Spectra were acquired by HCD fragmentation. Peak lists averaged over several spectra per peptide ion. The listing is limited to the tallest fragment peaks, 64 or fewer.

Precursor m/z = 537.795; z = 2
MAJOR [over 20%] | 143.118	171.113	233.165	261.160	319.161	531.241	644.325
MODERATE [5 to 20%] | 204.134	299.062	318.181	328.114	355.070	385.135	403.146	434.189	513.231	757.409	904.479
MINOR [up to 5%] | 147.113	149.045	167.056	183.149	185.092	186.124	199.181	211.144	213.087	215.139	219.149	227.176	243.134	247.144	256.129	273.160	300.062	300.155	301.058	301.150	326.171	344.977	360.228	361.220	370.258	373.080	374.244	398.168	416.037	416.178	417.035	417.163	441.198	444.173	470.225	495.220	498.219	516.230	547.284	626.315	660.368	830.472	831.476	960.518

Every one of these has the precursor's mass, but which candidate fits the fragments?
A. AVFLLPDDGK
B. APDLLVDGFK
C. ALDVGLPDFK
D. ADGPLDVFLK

Answer: A (AVFLLPDDGK). Matches (b and y ions) = 10 for A, 1 for B, 2 for C and 2 for D.

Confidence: almost certain, 99%
Peak assignments:
| m/z | ion |
|---|---|
| 143.118 | a2+ |
| 147.113 | y1+ |
| 171.113 | b2+ |
| 183.149 | internal-LP-CO |
| 185.092 | internal-PD-CO |
| 186.124 | y2-H2O+ |
| 199.181 | internal-LL-CO |
| 204.134 | y2+ |
| 211.144 | internal-LP |
| 213.087 | internal-PD |
| 219.149 | internal-VF-CO |
| 227.176 | internal-LL |
| 233.165 | internal-FL-CO |
| 247.144 | internal-VF |
| 261.160 | internal-FL |
| 301.150 | y3-H2O+ |
| 318.181 | b3+ |
| 319.161 | y3+ |
| 326.171 | internal-LPD |
| 328.114 | internal-PDD |
| 360.228 | internal-VFL |
| 374.244 | internal-FLL |
| 385.135 | internal-PDDG |
| 416.178 | y4-H2O+ |
| 417.163 | y4-NH3+ |
| 434.189 | y4+ |
| 441.198 | internal-LPDD |
| 513.231 | y5-H2O+ |
| 531.241 | y5+ |
| 626.315 | y6-H2O+ |
| 644.325 | y6+ |
| 757.409 | y7+ |
| 904.479 | y8+ |